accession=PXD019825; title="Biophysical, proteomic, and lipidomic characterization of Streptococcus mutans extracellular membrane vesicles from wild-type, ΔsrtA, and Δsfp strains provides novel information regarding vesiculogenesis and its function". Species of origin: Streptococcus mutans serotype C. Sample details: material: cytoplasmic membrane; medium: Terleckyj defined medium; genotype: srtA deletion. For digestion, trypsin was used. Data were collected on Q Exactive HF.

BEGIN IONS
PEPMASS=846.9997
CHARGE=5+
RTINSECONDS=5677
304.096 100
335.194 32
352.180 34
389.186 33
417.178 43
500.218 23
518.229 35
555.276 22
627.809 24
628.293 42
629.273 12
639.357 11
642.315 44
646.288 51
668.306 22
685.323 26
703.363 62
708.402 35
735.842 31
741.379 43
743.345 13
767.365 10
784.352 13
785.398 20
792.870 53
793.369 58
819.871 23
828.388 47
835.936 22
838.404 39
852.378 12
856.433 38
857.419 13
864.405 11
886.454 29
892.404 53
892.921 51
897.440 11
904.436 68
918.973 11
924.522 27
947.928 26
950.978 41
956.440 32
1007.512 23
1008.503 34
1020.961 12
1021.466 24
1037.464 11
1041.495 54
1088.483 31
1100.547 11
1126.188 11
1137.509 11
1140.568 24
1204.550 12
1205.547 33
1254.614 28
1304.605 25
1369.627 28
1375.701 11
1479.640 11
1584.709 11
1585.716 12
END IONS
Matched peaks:
y3	335.194
y5	555.276
y6	642.315
y7	741.379
y8	904.436
y9	1041.495
y10	1140.568
y11	1254.614
y11^2	627.809
y12	1369.627
y12^2	685.323
y13^2	735.842
y14	1584.709
y14^2	792.870
y15^2	828.388
y17^2	892.404
y19^2	956.440
y20^2	1020.961
b3	304.096
b4	417.178
b5	518.229
b6	646.288
b7	743.345
b8	856.433
y14-17^2	784.352
y15-17^2	819.871
y19-17^2	947.928
b5-18	500.218
b8-18	838.404
b10-18	1008.503
b19-18^2	1037.464
a4	389.186
y14^2 isotope	793.369
y20^2 isotope	1021.466
y14 isotope	1585.716
First choice: DMGLTQPILGPDGFNDEKYVEGAGAANTN(+0.98)NVHYVSGYSTK (95%)
PTMs: deamidation on N29
Elemental formula: C184H276N48O65S
Monoisotopic mass: 4229.9488 Da
Precursor mass error: +3.1 ppm
Intensity explained: 65%
Source protein: ABC transporter substrate-binding protein (IGS65_000420, A0AAX1K2I9)
Residues: 254-293